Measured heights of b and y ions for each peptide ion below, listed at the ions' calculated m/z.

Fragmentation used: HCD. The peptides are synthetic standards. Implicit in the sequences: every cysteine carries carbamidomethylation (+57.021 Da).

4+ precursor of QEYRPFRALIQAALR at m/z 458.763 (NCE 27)
{175.119, 18} y1, {180.124, 4} y3^2, {215.642, 4} y4^2,
{258.108, 2} b2, {279.672, 3} y5^2, {288.203, 30} y2,
{359.240, 58} y3, {419.259, 1} y11^3, {425.572, 2} b10^3,
{430.277, 100} y4, {468.258, 4} b11^3, {471.293, 11} y12^3,
{525.647, 57} y13^3, {558.336, 20} y5, {568.662, 36} y14^3,
{579.859, 1} y10^2, {581.312, 8} b9^2, {628.385, 16} y11^2,
{637.854, 45} b10^2, {701.883, 7} b11^2, {737.402, 3} b12^2

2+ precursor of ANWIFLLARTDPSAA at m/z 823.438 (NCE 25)
{161.092, 4} y2, {186.087, 10} b2, {345.177, 59} y4,
{372.167, 83} b3, {460.204, 6} y5, {485.251, 31} b4,
{561.251, 6} y6, {632.319, 15} b5, {651.354, 3} b11^2,
{717.353, 26} y7, {743.396, 5} b13^2, {745.403, 17} b6,
{778.915, 9} b14^2, {788.390, 65} y8, {858.487, 10} b7,
{901.474, 53} y9, {929.524, 6} b8, {1014.558, 49} y10,
{1085.625, 18} b9, {1161.626, 100} y11, {1186.673, 12} b10,
{1274.710, 22} y12, {1301.700, 56} b11, {1460.790, 3} y13

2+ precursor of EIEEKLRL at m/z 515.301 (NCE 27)
{132.102, 14} y1, {243.134, 22} b2, {265.195, 2} y4^2,
{288.203, 12} y2, {329.716, 6} y5^2, {372.177, 8} b3,
{394.237, 31} y6^2, {401.287, 19} y3, {449.753, 62} b7^2,
{450.779, 30} y7^2, {501.219, 3} b4, {529.382, 25} y4,
{658.425, 39} y5, {787.467, 100} y6, {898.499, 12} b7

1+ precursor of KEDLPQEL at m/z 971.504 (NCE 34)
{132.102, 3} y1, {258.145, 9} b2, {373.172, 16} b3,
{389.203, 5} y3, {486.256, 100} y4, {583.309, 3} b5,
{599.340, 7} y5, {711.367, 5} b6, {840.410, 8} b7

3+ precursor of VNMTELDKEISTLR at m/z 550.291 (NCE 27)
{175.119, 4} y1, {214.119, 27} b2, {238.645, 1} y4^2,
{288.203, 2} y2, {345.159, 3} b3, {389.251, 3} y3,
{423.756, 3} y7^2, {476.283, 19} y4, {481.269, 4} y8^2,
{530.753, 2} b9^2, {537.811, 10} y9^2, {589.367, 6} y5,
{602.333, 22} y10^2, {652.856, 41} y11^2, {681.334, 2} b12^2,
{718.377, 100} y12^2, {775.398, 79} y13^2, {846.504, 3} y7,
{961.531, 5} y8, {1060.498, 3} b9, {1074.615, 3} y9

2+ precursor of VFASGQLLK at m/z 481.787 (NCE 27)
{147.113, 2} y1, {247.144, 28} b2, {260.197, 2} y2,
{318.181, 4} b3, {373.281, 2} y3, {432.253, 4} y8^2,
{558.361, 6} y5, {645.393, 25} y6, {716.430, 100} y7,
{863.499, 24} y8

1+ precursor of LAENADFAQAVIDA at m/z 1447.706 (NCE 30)
{185.128, 17} b2, {314.171, 15} b3, {428.214, 11} b4,
{499.251, 38} b5, {614.278, 65} b6, {761.346, 47} b7,
{832.384, 71} b8, {960.442, 49} b9, {1031.479, 100} b10,
{1130.548, 19} b11

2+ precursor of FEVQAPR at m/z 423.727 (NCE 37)
{175.119, 23} y1, {272.172, 27} y2, {277.118, 44} b2,
{343.209, 35} y3, {471.267, 57} y4, {570.336, 100} y5,
{699.378, 33} y6

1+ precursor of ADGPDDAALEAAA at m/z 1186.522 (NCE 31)
{341.146, 16} b4, {456.173, 77} b5, {571.199, 54} b6,
{642.237, 86} b7, {713.274, 100} b8, {826.358, 47} b9,
{955.400, 26} b10, {1026.438, 31} b11

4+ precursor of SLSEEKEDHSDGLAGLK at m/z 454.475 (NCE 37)
{147.113, 100} y1, {201.123, 38} b2, {260.197, 22} y2,
{317.218, 42} y3, {388.255, 37} y4, {449.243, 8} y9^2,
{501.340, 6} y5, {506.757, 8} y10^2, {528.236, 5} b9^2,
{538.925, 10} y15^3, {558.361, 33} y6, {571.278, 4} y11^2,
{635.325, 16} y12^2, {657.776, 5} b12^2, {673.388, 24} y7,
{699.847, 11} y13^2, {760.420, 41} y8, {897.479, 10} y9,
{1012.506, 13} y10, {1141.548, 8} y11

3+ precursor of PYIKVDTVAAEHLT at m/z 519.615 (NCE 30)
{120.066, 16} y1, {233.150, 9} y2, {261.123, 39} b2,
{285.648, 3} y5^2, {321.166, 7} y6^2, {358.703, 23} b6^2,
{370.208, 20} y3, {374.207, 11} b3, {458.761, 7} b8^2,
{494.279, 20} b9^2, {499.251, 17} y4, {502.302, 4} b4,
{529.798, 9} b10^2, {570.288, 34} y5, {592.320, 11} y11^2,
{594.319, 16} b11^2, {601.371, 10} b5, {641.325, 100} y6,
{648.862, 22} y12^2, {662.848, 27} b12^2, {716.398, 11} b6,
{730.393, 21} y13^2, {740.394, 15} y7, {817.445, 30} b7,
{841.441, 9} y8, {916.514, 12} b8, {956.468, 10} y9,
{1055.537, 10} y10, {1187.631, 12} b11

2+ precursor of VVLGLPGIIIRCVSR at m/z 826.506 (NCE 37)
{175.119, 57} y1, {199.144, 89} b2, {262.151, 10} y2,
{312.228, 13} b3, {361.219, 3} y3, {369.250, 89} b4,
{482.334, 11} b5, {508.805, 3} y8^2, {521.250, 18} y4,
{585.842, 100} y10^2, {642.384, 16} y11^2, {670.895, 23} y12^2,
{727.437, 56} y13^2, {776.971, 25} y14^2, {903.519, 3} y7,
{1131.761, 5} b11, {1170.678, 74} y10, {1340.783, 5} y12,
{1453.867, 5} y13

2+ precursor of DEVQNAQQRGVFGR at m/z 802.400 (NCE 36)
{175.119, 23} y1, {232.140, 15} y2, {245.077, 71} b2,
{344.145, 20} b3, {379.209, 20} y3, {472.204, 2} b4,
{478.277, 3} y4, {509.781, 9} y9^2, {535.299, 31} y5,
{566.802, 8} y10^2, {586.247, 5} b5, {630.831, 9} y11^2,
{657.284, 6} b6, {680.366, 56} y12^2, {744.887, 100} y13^2,
{1018.554, 3} y9, {1069.502, 6} b9, {1126.524, 3} b10,
{1132.597, 2} y10, {1225.592, 7} b11, {1429.682, 6} b13